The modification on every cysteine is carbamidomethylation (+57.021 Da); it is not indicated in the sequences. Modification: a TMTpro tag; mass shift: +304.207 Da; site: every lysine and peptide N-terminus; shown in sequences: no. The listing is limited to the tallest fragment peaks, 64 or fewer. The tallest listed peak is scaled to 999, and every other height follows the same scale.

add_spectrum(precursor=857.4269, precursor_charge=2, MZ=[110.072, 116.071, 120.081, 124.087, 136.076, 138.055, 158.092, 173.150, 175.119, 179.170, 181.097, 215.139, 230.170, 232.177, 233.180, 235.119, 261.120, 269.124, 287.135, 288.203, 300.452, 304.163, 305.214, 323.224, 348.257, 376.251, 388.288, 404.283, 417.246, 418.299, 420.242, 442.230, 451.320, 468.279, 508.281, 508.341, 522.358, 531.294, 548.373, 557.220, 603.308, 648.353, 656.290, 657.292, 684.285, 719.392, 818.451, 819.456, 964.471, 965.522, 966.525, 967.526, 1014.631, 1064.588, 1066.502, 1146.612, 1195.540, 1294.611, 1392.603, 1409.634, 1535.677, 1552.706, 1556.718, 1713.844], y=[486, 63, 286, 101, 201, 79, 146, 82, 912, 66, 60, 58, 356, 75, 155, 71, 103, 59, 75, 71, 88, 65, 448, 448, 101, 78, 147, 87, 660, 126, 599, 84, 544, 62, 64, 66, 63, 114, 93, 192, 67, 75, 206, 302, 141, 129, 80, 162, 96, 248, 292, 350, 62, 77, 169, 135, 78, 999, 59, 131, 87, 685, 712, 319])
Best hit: N(deam)VEAMNFADIER
Match confidence: 99%
Modified residues: deamidation on N1
Formula: C67[13C]7H117N17[15N]2O25S
Calculated mass: 1712.8364 Da
Mass error: +1.6 ppm
Intensity explained: 39%
Source protein: Dihydrolipoyllysine-residue succinyltransferase component of 2-oxoglutarate dehydrogenase complex, mitochondrial (DLST, P36957)
Residues: 334-345
Protein's organism: Homo sapiens
Marked peaks: 120.081 F immonium, 158.092 y1-NH3, 175.119 y1, 287.135 y2-NH3, 304.163 y2, 305.214 intact tag, 417.246 y3, 420.242 b1, 603.308 y5, 648.353 b3, 719.392 b4, 964.471 b6, 1066.502 y9, 1195.540 y10, 1294.611 y11, 1713.844 prec

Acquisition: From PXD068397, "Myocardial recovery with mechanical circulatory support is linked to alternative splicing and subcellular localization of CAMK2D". Taxon: Homo sapiens. Peptides were produced with trypsin as the protease. Mass spectrometer: Q Exactive HF-X. Multiply charged fragments may be listed at their singly charged m/z, since the data were charge-deconvoluted.